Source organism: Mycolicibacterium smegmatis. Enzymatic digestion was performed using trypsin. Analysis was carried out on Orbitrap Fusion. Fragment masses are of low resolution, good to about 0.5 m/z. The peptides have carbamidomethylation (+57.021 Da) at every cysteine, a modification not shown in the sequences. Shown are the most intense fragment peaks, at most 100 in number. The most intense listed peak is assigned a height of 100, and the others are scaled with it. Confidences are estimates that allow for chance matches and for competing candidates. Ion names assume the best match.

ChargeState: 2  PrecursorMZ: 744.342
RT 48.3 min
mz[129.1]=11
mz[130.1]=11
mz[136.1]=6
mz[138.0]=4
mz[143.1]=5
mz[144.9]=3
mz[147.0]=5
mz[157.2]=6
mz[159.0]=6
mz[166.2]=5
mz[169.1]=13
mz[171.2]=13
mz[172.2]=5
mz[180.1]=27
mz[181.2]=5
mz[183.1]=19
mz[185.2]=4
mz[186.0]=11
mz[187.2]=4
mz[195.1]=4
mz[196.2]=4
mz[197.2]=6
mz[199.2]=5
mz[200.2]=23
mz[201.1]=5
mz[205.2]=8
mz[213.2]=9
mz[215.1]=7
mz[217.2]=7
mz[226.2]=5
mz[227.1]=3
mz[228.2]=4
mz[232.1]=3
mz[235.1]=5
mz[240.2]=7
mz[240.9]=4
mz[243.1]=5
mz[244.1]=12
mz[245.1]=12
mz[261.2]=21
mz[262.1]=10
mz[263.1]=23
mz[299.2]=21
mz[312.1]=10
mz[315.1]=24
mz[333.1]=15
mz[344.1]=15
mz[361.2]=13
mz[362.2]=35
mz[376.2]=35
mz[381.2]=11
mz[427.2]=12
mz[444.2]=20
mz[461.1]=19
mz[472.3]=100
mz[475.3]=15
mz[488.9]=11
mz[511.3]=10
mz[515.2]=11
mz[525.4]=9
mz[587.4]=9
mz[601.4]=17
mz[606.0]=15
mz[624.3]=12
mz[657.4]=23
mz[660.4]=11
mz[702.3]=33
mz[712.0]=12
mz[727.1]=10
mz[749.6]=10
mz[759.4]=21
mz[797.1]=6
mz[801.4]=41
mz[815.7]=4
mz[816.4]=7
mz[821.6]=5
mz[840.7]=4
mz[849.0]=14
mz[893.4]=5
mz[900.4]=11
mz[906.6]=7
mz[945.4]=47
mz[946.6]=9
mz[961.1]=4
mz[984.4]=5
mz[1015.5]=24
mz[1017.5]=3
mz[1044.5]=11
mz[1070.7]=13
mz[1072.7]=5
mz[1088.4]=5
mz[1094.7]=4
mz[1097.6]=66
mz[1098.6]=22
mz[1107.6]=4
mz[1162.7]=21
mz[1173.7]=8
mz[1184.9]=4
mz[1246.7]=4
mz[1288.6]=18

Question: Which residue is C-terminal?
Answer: Arginine, i.e. R.

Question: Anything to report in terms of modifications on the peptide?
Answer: No modifications to list.

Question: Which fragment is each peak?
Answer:
- 472.3: y4
- 587.4: y5 +D
- 702.3: y6 +D
- 759.4: y7 +G
- 945.4: y8 +W
- 1044.5: y9 +V
- 1173.7: y10 +E
- 1288.6: y11 +D
- 200.2: b2 +AQ
- 315.1: b3 +D
- 444.2: b4 +E
- 157.2: y1-18
- 183.1: b2-17
- 427.2: b4-17
- 515.2: a5
- 159.0: imm(W)
- 946.6: y8 isotope

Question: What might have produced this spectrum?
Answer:
1) AQDEVWGDDPTVR: 99%

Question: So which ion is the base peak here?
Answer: At m/z 472.3 the ion is y4, which denotes the last 4 residues (PTVR), charge 1+.

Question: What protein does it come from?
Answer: Flavin-dependent monooxygenase, oxygenase subunit HsaA (MSMEI_5877, I7FLY1), residues 103 to 115.